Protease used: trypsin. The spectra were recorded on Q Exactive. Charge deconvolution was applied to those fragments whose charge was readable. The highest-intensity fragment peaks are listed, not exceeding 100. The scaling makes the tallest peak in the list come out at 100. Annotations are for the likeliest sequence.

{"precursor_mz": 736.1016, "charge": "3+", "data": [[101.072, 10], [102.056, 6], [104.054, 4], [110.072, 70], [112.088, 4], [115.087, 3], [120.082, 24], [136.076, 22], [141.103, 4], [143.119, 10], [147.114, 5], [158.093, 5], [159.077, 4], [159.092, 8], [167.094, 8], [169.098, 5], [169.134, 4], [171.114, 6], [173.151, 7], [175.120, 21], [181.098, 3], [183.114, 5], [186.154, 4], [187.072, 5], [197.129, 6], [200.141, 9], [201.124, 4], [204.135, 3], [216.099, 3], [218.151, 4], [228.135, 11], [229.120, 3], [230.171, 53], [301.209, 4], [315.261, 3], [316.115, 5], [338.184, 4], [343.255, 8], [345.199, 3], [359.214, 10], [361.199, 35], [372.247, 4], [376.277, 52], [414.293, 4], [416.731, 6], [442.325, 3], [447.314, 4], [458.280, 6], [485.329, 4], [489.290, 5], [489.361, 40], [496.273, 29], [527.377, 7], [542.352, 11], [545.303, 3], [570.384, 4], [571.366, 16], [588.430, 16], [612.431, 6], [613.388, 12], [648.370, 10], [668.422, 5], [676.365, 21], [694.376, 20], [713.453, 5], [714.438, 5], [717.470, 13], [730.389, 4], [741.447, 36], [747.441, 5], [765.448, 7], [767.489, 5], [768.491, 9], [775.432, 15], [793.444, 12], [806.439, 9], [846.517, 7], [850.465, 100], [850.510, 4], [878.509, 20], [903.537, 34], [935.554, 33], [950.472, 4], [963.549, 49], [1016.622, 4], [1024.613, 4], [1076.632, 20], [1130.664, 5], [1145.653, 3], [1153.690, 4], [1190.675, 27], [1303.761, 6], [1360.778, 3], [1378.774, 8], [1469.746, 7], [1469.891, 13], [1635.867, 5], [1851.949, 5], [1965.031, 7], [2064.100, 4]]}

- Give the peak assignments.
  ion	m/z
y1 +K(+229.16)	376.277
y2 +I	489.361
y3 +V	588.430
y4 +E	717.470
y5 +E	846.517
y6 +G	903.537
y7 +I	1016.622
y8 +N	1130.664
b1 +(+229.16)-E	359.214
b2 +H	496.273
b4 +PT	694.376
b5 +V	793.444
b6 +G	850.465
b7 +L	963.549
b8 +L	1076.632
b9 +N	1190.675
b10 +I	1303.761
b11 +G	1360.778
b4-H2O	676.365
b5-H2O	775.432
b6-H2O++	416.731
a5	765.448
a7	935.554
int(GL-CO)	143.119
int(GE-CO)	159.077
int(GL)	171.114
int(TV-H2O)	183.114
int(GE)	187.072
int(LN-CO)	200.141
int(TV)	201.124
int(LN)	228.135
int(EV)	229.120
int(GEE)	316.115
E immonium	102.056
H immonium	110.072
whole tag	230.171

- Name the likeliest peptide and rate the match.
  (+229.16)-EHPTVGLLNIGEEVIK(+229.16) (prob. 99%)

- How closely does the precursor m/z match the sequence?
  Theoretical m/z = 736.0998, thus error = +2.5 ppm.

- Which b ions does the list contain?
  b1, b2, b4, b5, b6, b7, b8, b9, b10 and b11.

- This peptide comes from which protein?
  Phosphate acyltransferase (plsX, Q0K8L8), residues 175 to 190.